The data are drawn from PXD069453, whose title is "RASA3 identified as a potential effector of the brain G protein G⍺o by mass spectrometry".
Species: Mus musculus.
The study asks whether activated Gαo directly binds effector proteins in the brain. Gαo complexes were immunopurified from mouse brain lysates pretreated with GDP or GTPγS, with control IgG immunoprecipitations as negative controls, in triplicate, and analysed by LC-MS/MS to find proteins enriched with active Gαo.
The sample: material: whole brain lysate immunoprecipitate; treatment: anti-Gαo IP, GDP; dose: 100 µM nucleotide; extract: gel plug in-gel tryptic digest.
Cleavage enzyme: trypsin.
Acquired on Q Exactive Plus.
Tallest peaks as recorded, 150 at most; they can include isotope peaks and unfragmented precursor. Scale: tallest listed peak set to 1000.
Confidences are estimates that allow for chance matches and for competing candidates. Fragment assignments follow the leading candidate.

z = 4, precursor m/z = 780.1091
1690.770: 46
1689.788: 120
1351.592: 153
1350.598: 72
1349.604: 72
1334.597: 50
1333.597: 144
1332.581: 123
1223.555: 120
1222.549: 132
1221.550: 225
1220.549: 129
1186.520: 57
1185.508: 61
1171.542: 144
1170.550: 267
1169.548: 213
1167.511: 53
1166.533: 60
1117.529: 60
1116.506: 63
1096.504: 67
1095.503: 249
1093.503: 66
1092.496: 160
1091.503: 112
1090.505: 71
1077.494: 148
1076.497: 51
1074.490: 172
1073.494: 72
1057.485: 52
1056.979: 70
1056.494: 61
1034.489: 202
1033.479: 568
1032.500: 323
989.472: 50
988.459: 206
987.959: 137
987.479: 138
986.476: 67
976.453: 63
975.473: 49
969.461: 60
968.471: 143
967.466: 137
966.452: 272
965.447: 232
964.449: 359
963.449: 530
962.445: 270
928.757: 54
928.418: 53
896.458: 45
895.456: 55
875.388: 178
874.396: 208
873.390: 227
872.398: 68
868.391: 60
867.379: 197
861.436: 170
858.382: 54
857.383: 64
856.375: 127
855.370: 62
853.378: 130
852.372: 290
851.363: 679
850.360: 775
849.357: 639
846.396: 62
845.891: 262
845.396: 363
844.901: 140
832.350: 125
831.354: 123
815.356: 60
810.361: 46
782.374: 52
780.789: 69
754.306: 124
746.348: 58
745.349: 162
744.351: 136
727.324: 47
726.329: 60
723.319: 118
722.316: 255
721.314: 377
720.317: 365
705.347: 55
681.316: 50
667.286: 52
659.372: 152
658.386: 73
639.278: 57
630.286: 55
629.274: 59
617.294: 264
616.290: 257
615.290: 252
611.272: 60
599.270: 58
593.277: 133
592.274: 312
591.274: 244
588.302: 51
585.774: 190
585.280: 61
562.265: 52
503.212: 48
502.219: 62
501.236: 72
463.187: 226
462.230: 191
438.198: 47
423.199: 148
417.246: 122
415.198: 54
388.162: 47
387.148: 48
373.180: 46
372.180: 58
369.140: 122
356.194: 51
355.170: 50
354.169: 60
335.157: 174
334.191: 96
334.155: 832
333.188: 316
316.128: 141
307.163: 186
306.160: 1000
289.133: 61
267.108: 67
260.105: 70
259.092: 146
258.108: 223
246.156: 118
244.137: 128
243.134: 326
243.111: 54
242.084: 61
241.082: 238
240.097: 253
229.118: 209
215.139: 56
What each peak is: y3 +LER = 417.25, y5 +LQ(deam) = 659.37, y7 +SD = 861.44, y8 +D = 976.45, y9 +G = 1033.48, y10 +H = 1170.55, y10^2+ = 585.77, y11 +Y = 1333.60, y15 = 1689.79, y15^2+ = 845.40, y18^2+ +GID = 987.96, y19^2+ +H = 1056.49, b2 +FW = 334.16, b4 +EV = 562.27, b8-H2O = 988.46, a2 = 306.16, internal Q(deam)LE-H2O = 354.17, internal Q(deam)LE = 372.18, internal WEV = 415.20, internal HGID = 423.20, a2 isotope = 307.16, b2 isotope = 335.16, y15^2+ isotope = 845.89, y15^2+ 2nd isotope = 846.40, y9 isotope = 1034.49, y11 isotope = 1334.60
Putative peptide: FWEVISDEHGIDPTGTYHGDSDLQ(deam)LER [high]
Monoisotopic mass: 3116.3999 Da; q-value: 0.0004; Measured neutral mass: 3116.407 Da; Order not shown by the fragments: F1-W2, E3-V4, I5-E8, G10-D12, P13-T16, S21-D22, L23-Q24, L25-R27